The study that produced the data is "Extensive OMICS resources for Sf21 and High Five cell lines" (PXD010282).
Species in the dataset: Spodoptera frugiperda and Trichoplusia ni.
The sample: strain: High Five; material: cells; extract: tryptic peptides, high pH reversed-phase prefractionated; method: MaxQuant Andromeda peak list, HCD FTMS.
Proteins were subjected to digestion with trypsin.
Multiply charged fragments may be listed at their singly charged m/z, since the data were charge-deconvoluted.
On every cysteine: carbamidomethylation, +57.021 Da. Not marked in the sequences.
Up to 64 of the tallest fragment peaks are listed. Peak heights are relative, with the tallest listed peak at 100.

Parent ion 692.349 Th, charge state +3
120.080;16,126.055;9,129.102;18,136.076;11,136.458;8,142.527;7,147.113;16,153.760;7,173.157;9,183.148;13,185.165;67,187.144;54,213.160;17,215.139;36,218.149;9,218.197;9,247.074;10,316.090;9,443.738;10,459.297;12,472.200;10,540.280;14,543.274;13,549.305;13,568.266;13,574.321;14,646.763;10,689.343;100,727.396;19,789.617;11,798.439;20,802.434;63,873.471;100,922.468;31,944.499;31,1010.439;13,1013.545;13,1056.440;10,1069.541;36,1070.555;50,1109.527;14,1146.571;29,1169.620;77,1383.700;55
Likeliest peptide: VINDTLAAMDSAALDDLQAK
Estimated confidence: 99%
Mods: none; Elemental formula: C87H147N23O33S; Bond coverage: 13 of 19; Protein: Glycine--tRNA ligase (LOC113494610, A0A7E5VKI3); Position in protein: 510-529; Taxon: Trichoplusia ni
Fragment assignments: 873.471 y8 | 689.343 y6 | 185.165 a2 | 802.434 y7 | 187.144 internal TL-CO | 215.139 internal TL | 944.499 y9 | 1146.571 y11 | 798.439 b8 | 727.396 b7 | 129.102 y1-H2O | 213.160 b2 | 147.113 y1 | 574.321 y5 | 543.274 b5 | 1013.545 y10-H2O | 459.297 y4 | 247.074 internal MD | 218.149 y2